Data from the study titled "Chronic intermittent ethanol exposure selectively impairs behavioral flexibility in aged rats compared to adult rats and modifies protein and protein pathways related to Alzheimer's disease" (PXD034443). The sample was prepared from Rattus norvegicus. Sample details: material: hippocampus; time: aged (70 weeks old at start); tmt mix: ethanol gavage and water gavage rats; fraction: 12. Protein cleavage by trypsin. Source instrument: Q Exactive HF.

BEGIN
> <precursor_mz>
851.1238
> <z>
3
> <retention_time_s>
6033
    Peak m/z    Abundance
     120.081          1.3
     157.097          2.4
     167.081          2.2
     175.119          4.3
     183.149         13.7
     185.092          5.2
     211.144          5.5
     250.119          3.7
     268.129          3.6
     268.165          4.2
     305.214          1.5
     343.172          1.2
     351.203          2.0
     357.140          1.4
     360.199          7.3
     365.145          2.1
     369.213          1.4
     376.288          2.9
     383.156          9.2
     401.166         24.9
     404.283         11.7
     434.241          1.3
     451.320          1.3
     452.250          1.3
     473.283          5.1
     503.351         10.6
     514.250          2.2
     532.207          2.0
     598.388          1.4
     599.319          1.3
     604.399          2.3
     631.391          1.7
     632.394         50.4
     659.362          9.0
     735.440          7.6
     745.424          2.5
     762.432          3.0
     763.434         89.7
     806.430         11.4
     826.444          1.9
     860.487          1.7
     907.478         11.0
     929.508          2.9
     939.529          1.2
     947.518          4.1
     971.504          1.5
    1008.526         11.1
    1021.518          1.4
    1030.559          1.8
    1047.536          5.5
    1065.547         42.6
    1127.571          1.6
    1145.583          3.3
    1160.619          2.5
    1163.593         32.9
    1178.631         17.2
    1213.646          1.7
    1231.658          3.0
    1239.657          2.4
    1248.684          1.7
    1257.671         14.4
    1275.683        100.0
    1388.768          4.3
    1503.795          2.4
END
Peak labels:
175.12: y1 +R
360.20: y3 +GQ
473.28: y4 +L
659.36: y5 +W
806.43: y6 +F
907.48: y7 +T
1008.53: y8 +T
1065.55: y9 +G
1178.63: y10 +L
1275.68: y11 +P
1388.77: y12 +L
1503.80: y13 +D
404.28: b1 +[TMTpro]-V
503.35: b2 +V
632.39: b3 +E
763.43: b4 +M
860.49: b5 +P
947.52: b6 +S
1163.59: b8 +TD
343.17: y3-NH3
1047.54: y9-H2O
1160.62: y10-H2O
1257.67: y11-H2O
745.42: b4-H2O
929.51: b6-H2O
1030.56: b7-H2O
1145.58: b8-H2O
376.29: a1
604.40: a3
735.44: a4
157.10: PS-CO internal
167.08: PS-H2O internal
183.15: LP-CO internal
185.09: PS internal
211.14: LP internal
268.17: PLG internal
369.21: PLGT internal
401.17: PSTD internal
514.25: PSTDL internal
120.08: immonium F
305.21: tag ion
Possible identities:
- [TMTpro]-VVEMPSTDLPLGTTFWLGQR (prob. 99%)
Formula: C110[13C]7H184N26[15N]2O33S | Precursor mass error: +0.7 ppm | Explained intensity: 91% | Bonds covered: 18 of 19